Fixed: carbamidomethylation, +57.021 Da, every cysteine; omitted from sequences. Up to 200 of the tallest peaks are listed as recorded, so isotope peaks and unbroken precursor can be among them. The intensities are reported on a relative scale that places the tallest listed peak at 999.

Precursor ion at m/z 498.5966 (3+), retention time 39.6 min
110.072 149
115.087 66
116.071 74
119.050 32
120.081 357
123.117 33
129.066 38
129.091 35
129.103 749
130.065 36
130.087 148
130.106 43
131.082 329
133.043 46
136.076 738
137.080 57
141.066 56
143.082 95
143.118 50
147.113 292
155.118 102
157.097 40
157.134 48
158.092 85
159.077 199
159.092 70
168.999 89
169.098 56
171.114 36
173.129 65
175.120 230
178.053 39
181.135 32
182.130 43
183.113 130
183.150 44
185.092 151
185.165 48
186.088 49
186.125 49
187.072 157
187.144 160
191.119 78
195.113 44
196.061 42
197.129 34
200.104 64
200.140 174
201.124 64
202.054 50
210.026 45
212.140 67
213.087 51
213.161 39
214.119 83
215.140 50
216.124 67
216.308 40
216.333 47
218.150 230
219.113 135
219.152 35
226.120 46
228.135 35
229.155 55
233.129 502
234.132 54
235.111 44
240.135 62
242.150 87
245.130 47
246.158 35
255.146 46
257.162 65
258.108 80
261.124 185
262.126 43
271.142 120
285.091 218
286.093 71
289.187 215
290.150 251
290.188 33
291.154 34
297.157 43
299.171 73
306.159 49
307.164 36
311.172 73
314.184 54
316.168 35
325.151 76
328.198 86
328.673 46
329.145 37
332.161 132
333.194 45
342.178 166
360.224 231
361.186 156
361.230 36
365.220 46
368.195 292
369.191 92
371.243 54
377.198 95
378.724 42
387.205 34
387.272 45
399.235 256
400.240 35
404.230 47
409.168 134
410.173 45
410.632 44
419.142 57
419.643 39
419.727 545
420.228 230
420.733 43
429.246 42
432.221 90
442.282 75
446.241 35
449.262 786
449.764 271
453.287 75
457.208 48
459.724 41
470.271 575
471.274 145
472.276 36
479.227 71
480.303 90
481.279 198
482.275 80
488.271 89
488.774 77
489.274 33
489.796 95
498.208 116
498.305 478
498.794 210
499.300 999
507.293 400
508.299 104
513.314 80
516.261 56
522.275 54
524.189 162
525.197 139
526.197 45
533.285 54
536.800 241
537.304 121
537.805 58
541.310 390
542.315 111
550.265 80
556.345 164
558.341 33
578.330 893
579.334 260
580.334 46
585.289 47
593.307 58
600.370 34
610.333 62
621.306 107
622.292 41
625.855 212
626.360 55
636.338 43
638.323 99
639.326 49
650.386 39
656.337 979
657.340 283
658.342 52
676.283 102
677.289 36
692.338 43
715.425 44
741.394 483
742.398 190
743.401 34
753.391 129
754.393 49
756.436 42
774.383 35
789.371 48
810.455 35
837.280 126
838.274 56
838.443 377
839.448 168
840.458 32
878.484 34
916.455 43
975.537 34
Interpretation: KAGAAAADPYAFAAAK (99%)
Modifications: none
Elemental formula: C68H104N18O20
Precursor mass error: +0.4 ppm
Bond coverage: 14 of 15
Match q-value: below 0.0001
Protein match: ZNF598/HEL2 PAH domain-containing protein (Esi_0638_0005, D7G5E7)
Position in protein: 921-936
Protein's organism: Ectocarpus siliculosus
Precursor neutral mass: 1492.768 Da
Order taken from the database: K1-A2
Labelled peaks: int. AA-CO (115.087), Imm-F (120.081), int. AG (129.066), y1-H2O (129.103), y1-NH3 (130.087), y1-H2O M+1 (130.106), Imm-Y (136.076), Imm-Y M+1 (137.080), int. AA (143.082), y1 (147.113), int. AD-CO (159.077), b2-H2O (182.130), b2-NH3 (183.113), int. DP-CO (185.092), int. AD (187.072), b5-H2O^2 (191.119), int. AGA (200.104), b2 (200.140), y2-NH3 (201.124), int. DP (213.087), int. AAA (214.119), y2 (218.150), int. AF (219.113), y2 M+1 (219.152), int. PY-CO (233.129), int. PY-CO M+1 (234.132), b3-NH3 (240.135), b3 (257.162), int. AAD (258.108), int. PY (261.124), int. PY M+1 (262.126), int. AGAA (271.142), y3 (289.187), int. AFA (290.150), y3 M+1 (290.188), int. AFA M+1 (291.154), b4-NH3 (311.172), b4 (328.198), b8^2 (328.673), int. AAAD (329.145), int. PYA (332.161), y4 (360.224), int. AFAA (361.186), y4 M+1 (361.230), b9-H2O^2 (368.195), a5 (371.243), b9^2 (377.198), b5 (399.235), b5 M+1 (400.240), y8^2 (419.727), y8^2 M+1 (420.228), y8^2 M+2 (420.733), y14^3 (432.221), b6 (470.271), b6 M+1 (471.274), b6 M+2 (472.276), int. PYAF (479.227), y5 (507.293), y5 M+1 (508.299), a7 (513.314), b7 (541.310), b7 M+1 (542.315), int. PYAFA (550.265), y6 (578.330), y6 M+1 (579.334), y6 M+2 (580.334), int. PYAFAA (621.306), b8-H2O (638.323), b8-H2O M+1 (639.326), b8 (656.337), b8 M+1 (657.340), b8 M+2 (658.342), y7 (741.394), y7 M+1 (742.398), y7 M+2 (743.401), b9 (753.391), b9 M+1 (754.393), y8 (838.443), y8 M+1 (839.448), y8 M+2 (840.458), b10 (916.455)

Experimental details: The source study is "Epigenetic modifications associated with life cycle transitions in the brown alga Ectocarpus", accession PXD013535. Sample: Ectocarpus siliculosus. The enzyme used for digestion was trypsin. Spectra were acquired by HCD fragmentation; the instrument was Q Exactive HF-X.